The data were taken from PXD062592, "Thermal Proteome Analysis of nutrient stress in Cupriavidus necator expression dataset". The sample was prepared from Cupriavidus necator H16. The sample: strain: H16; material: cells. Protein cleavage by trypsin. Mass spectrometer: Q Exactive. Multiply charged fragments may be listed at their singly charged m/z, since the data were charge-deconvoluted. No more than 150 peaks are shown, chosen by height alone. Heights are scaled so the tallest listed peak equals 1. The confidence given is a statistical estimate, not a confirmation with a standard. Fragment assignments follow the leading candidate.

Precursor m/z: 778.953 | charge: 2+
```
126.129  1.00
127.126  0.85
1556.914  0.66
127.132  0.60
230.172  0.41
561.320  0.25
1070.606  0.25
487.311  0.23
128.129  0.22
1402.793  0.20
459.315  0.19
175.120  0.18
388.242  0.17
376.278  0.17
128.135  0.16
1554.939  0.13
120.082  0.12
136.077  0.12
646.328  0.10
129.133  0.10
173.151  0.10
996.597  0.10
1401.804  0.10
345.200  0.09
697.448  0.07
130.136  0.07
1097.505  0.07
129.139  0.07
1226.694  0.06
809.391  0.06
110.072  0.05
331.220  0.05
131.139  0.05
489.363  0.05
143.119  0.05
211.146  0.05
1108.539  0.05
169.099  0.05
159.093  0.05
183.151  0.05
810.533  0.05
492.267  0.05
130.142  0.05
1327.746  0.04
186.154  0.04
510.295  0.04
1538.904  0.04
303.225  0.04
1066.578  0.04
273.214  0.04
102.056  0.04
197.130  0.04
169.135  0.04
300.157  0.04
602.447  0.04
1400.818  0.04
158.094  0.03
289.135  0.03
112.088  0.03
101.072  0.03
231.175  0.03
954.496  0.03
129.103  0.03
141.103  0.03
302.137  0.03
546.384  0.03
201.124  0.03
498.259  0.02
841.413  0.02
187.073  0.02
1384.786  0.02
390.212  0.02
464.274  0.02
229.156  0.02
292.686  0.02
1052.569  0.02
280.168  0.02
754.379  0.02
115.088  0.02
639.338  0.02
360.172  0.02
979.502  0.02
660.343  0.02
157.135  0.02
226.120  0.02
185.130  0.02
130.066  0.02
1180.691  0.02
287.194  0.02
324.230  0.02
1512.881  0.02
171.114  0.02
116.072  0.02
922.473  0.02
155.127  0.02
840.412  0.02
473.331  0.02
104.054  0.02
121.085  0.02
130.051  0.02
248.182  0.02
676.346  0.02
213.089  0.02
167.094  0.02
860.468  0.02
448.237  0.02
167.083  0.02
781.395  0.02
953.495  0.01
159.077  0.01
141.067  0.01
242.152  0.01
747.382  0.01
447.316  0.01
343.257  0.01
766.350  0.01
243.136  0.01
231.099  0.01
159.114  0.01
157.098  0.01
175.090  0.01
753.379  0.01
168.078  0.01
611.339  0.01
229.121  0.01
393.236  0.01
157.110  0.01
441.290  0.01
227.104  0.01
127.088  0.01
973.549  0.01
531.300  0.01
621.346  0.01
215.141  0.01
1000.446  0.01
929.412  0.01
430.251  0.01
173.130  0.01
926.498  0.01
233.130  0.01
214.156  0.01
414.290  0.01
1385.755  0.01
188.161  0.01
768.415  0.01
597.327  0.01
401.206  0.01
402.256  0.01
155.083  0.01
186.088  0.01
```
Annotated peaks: y1 at 175.120, y4 at 448.237, y5 at 561.320, y6 at 676.346, y7 at 747.382, y8 at 860.468, y9 at 973.549, y10 at 1070.606, y12 at 1226.694, b1 at 331.220, b2 at 388.242, b3 at 487.311, b5 at 697.448, b6 at 810.533, b8 at 996.597, y1-18 at 157.110, y1-17 at 158.094, y2-17 at 289.135, y3-17 at 360.172, a1 at 303.225, a3 at 459.315, prec at 1556.914, internal-LAD at 300.157, internal-PLL at 324.230, internal-PLLAD at 510.295, M immonium at 104.054, R-17 immonium at 112.088, cleaved tag at 230.172, reporter at 126.129, reporter at 127.126, reporter at 127.132, reporter at 128.129, reporter at 128.135, reporter at 129.133, reporter at 129.139, reporter at 130.136, reporter at 130.142, reporter at 131.139, cleaved tag+i at 231.175
Candidate: [TMT6plex]-TGVPLLADLAAMR [0.99]
Matched intensity: 64%; Backbone bonds with an ion: 10 of 12; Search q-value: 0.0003; Protein's organism: Cupriavidus necator; Observed mass: 1555.891 Da; Order not fixed by the main ion series: A10-M12